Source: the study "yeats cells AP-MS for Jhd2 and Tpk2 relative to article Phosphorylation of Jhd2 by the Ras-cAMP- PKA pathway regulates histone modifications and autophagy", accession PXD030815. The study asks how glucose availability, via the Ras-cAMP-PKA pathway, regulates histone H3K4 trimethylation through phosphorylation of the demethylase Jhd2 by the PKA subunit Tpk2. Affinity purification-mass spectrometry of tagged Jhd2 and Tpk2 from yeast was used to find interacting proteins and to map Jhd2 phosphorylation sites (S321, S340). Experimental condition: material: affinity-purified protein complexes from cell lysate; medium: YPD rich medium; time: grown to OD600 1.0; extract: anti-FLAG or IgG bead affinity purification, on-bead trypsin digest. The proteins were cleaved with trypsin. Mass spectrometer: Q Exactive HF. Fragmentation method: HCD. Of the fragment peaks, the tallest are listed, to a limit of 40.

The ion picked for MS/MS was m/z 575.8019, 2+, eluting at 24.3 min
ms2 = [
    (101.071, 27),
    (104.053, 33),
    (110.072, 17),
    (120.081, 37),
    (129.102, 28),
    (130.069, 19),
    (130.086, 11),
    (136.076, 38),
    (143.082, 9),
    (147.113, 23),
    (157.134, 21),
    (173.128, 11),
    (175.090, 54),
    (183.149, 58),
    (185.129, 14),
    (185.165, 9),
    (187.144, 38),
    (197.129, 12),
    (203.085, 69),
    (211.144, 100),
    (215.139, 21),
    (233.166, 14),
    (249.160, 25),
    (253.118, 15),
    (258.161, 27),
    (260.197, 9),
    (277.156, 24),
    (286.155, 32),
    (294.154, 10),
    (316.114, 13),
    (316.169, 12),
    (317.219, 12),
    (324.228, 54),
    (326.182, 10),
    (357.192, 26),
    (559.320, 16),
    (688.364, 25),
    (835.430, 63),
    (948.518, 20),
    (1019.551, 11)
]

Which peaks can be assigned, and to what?
147.11 -> y1 +K, 260.20 -> y2 +L, 317.22 -> y3 +G, 559.32 -> y5 +NQ, 688.36 -> y6 +E, 835.43 -> y7 +F, 948.52 -> y8 +I, 1019.55 -> y9 +A, 203.09 -> b2 +MA, 316.17 -> b3 +I, 129.10 -> y1-H2O, 130.09 -> y1-NH3, 175.09 -> a2, 101.07 -> imm Q, 104.05 -> imm M, 120.08 -> imm F

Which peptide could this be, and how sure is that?
  MAIFENQGLK (confidence 99%)